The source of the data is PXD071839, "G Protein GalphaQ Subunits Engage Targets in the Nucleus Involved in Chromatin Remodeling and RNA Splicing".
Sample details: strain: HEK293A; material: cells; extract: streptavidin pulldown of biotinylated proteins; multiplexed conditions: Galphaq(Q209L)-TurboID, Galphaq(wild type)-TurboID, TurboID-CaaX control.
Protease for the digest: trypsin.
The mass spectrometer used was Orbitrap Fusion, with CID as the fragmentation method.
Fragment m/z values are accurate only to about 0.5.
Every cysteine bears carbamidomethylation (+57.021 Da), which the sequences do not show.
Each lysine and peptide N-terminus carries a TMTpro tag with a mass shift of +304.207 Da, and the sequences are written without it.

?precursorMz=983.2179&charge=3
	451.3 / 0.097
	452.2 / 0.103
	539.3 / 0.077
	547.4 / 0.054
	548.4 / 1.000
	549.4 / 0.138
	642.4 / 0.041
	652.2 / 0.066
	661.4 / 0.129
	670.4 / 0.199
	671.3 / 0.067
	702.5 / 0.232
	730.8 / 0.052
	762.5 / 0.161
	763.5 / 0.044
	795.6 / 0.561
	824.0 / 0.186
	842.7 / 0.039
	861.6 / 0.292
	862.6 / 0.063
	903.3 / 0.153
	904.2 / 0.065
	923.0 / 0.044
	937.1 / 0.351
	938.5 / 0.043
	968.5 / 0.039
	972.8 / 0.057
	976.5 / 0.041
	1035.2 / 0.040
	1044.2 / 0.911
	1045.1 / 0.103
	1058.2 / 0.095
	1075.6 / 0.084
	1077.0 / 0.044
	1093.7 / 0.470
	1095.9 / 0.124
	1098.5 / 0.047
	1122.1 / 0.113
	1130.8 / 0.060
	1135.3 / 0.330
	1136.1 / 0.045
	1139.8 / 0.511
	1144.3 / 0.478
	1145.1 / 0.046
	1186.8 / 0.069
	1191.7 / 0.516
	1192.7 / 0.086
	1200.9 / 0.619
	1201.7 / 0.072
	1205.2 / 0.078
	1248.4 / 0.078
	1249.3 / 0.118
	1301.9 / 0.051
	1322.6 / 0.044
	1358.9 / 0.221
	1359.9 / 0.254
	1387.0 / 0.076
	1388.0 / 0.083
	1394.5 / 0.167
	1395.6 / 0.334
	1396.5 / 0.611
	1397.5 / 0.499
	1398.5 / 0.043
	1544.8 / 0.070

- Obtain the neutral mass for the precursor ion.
  It comes to 2946.632 Da, via (m/z − 1.00728) × 3.

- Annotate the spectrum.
  451.3 y1 | 452.2 b1 | 539.3 b2 | 548.4 y2 | 549.4 y2 M+1 | 661.4 y3 | 670.4 b3 | 671.3 b3 M+1 | 702.5 b7²⁺ | 762.5 y4 | 763.5 y4 M+1 | 795.6 b9²⁺ | 824.0 b10²⁺ | 861.6 y5 | 862.6 y5 M+1 | 937.1 b12²⁺ | 976.5 y6 | 1035.2 b14-H2O²⁺ | 1044.2 b14²⁺ | 1075.6 y7 | 1093.7 b15²⁺ | 1130.8 y16-H2O²⁺ | 1135.3 b16-H2O²⁺ | 1139.8 y16²⁺ | 1144.3 b16²⁺ | 1191.7 b17-H2O²⁺ | 1200.9 b17²⁺ | 1205.2 y17²⁺ | 1249.3 b18²⁺ | 1301.9 y9 | 1358.9 y10 | 1544.8 y12

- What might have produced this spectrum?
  {"FSMPGFKGEGPEVDVTLPK": "99%"}

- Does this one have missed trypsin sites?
  1; cleavage was missed after K7.

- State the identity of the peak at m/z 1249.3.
  m/z 1249.3 is b18²⁺: the first 18 residues (FSMPGFKGEGPEVDVTLP), charge 2+.

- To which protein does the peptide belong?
  Neuroblast differentiation-associated protein AHNAK (AHNAK, Q09666), residues 3610 to 3628.

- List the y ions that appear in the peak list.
  y1, y2, y3, y4, y5, y6, y7, y9, y10, y12, y16 and y17.